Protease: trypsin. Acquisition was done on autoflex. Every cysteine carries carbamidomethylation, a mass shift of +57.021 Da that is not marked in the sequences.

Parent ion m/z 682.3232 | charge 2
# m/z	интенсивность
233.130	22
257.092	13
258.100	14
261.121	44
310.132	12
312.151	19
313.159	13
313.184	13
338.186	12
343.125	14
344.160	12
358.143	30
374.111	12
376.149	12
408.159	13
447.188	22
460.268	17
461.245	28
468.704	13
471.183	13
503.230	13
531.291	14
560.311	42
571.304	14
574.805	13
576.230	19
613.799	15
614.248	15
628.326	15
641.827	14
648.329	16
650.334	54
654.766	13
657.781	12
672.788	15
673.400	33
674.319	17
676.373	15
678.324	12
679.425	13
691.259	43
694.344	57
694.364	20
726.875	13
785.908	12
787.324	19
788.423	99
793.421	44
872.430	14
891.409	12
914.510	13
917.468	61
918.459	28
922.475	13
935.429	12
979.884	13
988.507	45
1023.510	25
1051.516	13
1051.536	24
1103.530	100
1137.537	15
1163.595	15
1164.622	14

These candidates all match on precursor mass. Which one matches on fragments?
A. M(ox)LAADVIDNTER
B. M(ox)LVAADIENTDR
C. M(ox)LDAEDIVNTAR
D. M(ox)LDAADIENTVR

Best fit: C
Per candidate, the matched b and y ions number 1 for A, 1 for B, 11 for C and 5 for D.

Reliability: 99%
Marked peaks: a2 233.130 | b3-H2O 358.143 | b3 376.149 | b4 447.188 | y4 461.245 | y5 560.311 | b5 576.230 | prec-CH4SO(2+) 650.334 | y6 673.400 | b6 691.259 | y7 788.423 | y8 917.468 | y9 988.507 | y10 1103.530